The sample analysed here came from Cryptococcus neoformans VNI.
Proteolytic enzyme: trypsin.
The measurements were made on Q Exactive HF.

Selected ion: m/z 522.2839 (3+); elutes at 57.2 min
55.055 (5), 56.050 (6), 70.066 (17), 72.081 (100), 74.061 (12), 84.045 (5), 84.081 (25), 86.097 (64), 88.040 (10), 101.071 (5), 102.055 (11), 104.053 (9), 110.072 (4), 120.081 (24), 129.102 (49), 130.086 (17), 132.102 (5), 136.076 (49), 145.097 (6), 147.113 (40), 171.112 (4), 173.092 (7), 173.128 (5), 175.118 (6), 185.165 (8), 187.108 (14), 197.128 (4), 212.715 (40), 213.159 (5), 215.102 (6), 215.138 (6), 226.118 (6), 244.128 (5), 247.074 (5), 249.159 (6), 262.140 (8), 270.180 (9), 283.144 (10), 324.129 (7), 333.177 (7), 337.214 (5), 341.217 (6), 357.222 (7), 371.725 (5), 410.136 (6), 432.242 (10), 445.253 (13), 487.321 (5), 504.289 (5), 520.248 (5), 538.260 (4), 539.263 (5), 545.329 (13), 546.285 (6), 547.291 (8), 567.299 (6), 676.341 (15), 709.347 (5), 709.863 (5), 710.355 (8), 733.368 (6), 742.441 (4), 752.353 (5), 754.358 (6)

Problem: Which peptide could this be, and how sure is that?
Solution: RSLFGDTDKLVADK
How sure: very strong, 99%

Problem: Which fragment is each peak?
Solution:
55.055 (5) unassigned, 56.050 (6) unassigned, 70.066 (17) unassigned, 72.081 (100) V immonium, 74.061 (12) y1^2+, 84.045 (5) unassigned, 84.081 (25) K-17 immonium, 86.097 (64) L/I immonium, 88.040 (10) D immonium, 101.071 (5) unassigned, 102.055 (11) unassigned, 104.053 (9) unassigned, 110.072 (4) unassigned, 120.081 (24) F immonium, 129.102 (49) y1-18, 130.086 (17) y1-17, 132.102 (5) unassigned, 136.076 (49) unassigned, 145.097 (6) unassigned, 147.113 (40) y1, 171.112 (4) internal VA, 173.092 (7) unassigned, 173.128 (5) unassigned, 175.118 (6) unassigned, 185.165 (8) internal LV-28, 187.108 (14) unassigned, 197.128 (4) unassigned, 212.715 (40) unassigned, 213.159 (5) internal LV, 215.102 (6) unassigned, 215.138 (6) unassigned, 226.118 (6) unassigned, 244.128 (5) y2-18, 247.074 (5) unassigned, 249.159 (6) unassigned, 262.140 (8) y2, 270.180 (9) unassigned, 283.144 (10) unassigned, 324.129 (7) unassigned, 333.177 (7) y3, 337.214 (5) y6^2+, 341.217 (6) unassigned, 357.222 (7) b3, 371.725 (5) unassigned, 410.136 (6) unassigned, 432.242 (10) y4, 445.253 (13) y8^2+, 487.321 (5) unassigned, 504.289 (5) b4, 520.248 (5) unassigned, 538.260 (4) unassigned, 539.263 (5) unassigned, 545.329 (13) y5, 546.285 (6) unassigned, 547.291 (8) unassigned, 567.299 (6) b10^2+, 676.341 (15) b6, 709.347 (5) unassigned, 709.863 (5) b13^2+, 710.355 (8) unassigned, 733.368 (6) unassigned, 742.441 (4) unassigned, 752.353 (5) unassigned, 754.358 (6) unassigned